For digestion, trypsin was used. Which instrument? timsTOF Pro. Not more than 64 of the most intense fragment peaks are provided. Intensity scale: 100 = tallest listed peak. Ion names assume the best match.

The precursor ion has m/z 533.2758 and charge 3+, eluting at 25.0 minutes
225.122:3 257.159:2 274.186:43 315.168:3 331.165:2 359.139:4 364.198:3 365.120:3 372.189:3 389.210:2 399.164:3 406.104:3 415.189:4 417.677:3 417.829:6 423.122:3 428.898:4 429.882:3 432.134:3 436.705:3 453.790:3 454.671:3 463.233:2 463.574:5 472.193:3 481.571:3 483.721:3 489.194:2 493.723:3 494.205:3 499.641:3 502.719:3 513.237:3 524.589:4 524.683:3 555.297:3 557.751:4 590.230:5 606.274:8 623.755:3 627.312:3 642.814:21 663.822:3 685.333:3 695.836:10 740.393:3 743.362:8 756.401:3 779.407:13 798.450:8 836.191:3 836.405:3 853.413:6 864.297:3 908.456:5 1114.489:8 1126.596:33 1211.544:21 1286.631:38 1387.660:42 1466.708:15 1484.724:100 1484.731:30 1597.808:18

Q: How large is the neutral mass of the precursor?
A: 1596.806 Da = 3 × (m/z − 1.00728).

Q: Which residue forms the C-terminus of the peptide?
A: R = arginine.

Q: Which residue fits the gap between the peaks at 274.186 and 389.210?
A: The gap comes to 115.024. The residue that fits is aspartate (D), residue mass 115.027.

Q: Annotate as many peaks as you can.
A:
- 257.16: y2-17
- 274.19: y2
- 359.14: internal PTC[Carbamidomethyl]
- 372.19: y3-17
- 389.21: y3
- 555.30: y10-17^2
- 685.33: y12-18^2
- 798.45: y7
- 1126.60: y10
- 1286.63: y11
- 1387.66: y12
- 1466.71: y13-18
- 1484.73: y13
- 1597.81: prec

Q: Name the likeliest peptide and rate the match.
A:
1) IPTC[Carbamidomethyl]GDRPAQLDVR (0.99)

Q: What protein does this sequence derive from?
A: Xanthine dehydrogenase large subunit (CCNA_02701, A0A0H3CAI4), residues 694 to 707.

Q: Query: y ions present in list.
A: y2, y3, y7, y10, y11, y12 and y13.